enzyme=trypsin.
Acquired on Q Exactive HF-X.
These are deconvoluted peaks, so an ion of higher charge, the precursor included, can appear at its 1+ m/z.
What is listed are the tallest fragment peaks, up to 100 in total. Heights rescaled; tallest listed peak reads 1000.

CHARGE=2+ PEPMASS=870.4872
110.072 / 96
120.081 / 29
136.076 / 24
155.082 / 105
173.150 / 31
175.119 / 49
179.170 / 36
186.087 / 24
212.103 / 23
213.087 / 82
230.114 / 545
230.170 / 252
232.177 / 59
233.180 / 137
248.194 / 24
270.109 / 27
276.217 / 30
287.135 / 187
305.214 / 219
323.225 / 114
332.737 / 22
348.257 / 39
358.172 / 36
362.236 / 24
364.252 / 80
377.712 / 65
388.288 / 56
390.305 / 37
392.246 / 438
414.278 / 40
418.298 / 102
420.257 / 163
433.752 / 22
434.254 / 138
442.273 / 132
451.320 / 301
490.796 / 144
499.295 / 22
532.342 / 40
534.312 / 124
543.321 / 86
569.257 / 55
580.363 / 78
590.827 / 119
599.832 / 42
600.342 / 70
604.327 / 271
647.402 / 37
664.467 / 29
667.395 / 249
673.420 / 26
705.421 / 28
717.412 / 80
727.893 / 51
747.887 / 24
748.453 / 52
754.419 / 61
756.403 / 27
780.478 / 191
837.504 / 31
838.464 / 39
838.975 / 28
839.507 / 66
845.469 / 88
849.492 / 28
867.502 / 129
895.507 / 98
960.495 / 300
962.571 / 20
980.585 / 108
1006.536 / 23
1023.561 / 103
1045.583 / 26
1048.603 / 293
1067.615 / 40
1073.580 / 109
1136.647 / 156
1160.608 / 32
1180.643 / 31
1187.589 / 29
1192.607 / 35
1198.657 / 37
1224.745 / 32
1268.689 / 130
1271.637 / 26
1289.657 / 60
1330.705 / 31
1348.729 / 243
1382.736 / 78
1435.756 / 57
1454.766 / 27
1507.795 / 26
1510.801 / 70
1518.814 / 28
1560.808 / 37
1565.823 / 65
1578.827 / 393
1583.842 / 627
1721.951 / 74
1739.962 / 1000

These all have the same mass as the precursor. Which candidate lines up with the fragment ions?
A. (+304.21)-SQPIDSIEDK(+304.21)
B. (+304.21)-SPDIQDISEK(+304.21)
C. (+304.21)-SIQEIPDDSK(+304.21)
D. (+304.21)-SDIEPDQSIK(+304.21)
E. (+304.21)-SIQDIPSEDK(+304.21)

B.

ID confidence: 0.99
Labelled peaks:
* 451.320 = y1
* 580.363 = y2
* 667.395 = y3
* 780.478 = y4
* 895.507 = y5
* 1023.561 = y6
* 1136.647 = y7
* 1348.729 = y9
* 392.246 = b1
* 604.327 = b3
* 717.412 = b4
* 845.469 = b5
* 960.495 = b6
* 1073.580 = b7
* 1160.608 = b8
* 1289.657 = b9
* 1006.536 = y6-NH3
* 1271.637 = b9-H2O
* 364.252 = a1
* 1045.583 = a7
* 1739.962 = parent
* 569.257 = internal PDIQD
* 305.214 = intact tag